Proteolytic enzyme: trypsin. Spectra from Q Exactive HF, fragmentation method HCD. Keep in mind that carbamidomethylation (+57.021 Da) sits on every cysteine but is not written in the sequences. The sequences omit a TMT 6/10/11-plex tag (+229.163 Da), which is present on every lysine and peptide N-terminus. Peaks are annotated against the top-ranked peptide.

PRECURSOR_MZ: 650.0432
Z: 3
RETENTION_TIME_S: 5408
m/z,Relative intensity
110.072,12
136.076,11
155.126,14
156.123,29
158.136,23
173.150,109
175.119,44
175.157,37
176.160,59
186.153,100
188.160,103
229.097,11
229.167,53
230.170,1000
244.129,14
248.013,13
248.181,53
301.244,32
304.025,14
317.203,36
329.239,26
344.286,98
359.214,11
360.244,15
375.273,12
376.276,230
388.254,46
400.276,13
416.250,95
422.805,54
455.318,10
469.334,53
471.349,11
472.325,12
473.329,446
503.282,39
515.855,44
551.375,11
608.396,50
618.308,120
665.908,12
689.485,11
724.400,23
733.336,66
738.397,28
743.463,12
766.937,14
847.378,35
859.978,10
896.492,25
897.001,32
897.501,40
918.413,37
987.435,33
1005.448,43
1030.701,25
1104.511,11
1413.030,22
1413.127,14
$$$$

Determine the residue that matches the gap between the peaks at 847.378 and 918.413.
Subtraction gives 71.035, which matches the residue mass of alanine (A) (71.037).

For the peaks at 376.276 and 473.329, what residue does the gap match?
The match is proline (P): gap 97.053, residue mass 97.053.

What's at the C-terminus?
Lysine (K)

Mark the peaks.
230.170  cleaved tag
376.276  y1
388.254  a1
416.250  b1
455.318  y2-H2O
473.329  y2
503.282  b2
515.855  y5^2+
551.375  y6^2+
608.396  y7^2+
618.308  b3
665.908  y8^2+
733.336  b4
738.397  b9^2+
766.937  y10^2+
847.378  b5
918.413  b6
987.435  b7-H2O
1005.448  b7
1030.701  y5

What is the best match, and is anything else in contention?
WSDDNASIKPK (firm)

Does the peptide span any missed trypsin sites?
Zero missed sites.

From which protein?
ADF-H domain-containing protein (EMIHUDRAFT_73627, R1CU69), residues 83 to 93.